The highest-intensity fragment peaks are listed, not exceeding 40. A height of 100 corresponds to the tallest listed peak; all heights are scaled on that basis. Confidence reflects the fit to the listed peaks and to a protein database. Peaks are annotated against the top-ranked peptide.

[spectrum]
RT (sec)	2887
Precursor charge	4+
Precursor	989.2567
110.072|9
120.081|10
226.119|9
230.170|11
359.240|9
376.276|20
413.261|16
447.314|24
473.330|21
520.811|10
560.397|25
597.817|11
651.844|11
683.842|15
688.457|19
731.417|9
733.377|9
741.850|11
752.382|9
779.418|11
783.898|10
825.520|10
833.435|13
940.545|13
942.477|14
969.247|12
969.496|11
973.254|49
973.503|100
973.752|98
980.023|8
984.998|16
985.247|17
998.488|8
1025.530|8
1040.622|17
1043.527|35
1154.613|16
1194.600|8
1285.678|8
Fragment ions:
376.276 y1
447.314 y2
560.397 y3
688.457 y4
825.520 y5
413.261 y5^2
940.545 y6
1285.678 y9
752.382 y11^2
980.023 y16^2
1194.600 y20^2
597.817 b6^2
683.842 b8^2
733.377 b9^2
783.898 b10^2
833.435 b11^2
998.488 b14^2
973.254 prec-CH4SO^4
984.998 prec-NH3^4
110.072 imm H
230.170 cleaved tag
973.503 prec-CH4SO^4 M+1
973.752 prec-CH4SO^4 M+2
985.247 prec-NH3^4 M+1
First choice: (tmt)-M(ox)MVDK(tmt)DGDVTVTNDGATILSMMDVDHQIAK(tmt), 0.60; (tmt)-MM(ox)VDK(tmt)DGDVTVTNDGATILSMMDVDHQIAK(tmt), 0.30
Positional isomers that this scan does not fully resolve.
Protein's organism: Rattus norvegicus

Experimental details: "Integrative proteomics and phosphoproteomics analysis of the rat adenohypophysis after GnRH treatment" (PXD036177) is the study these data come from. Source organism: Rattus norvegicus. Sample details: material: adenohypophysis; multiplexed conditions: negative control and GnRH (gonadorelin) treated. Peptides were generated by digestion with trypsin. Which instrument and fragmentation? Q Exactive HF and HCD.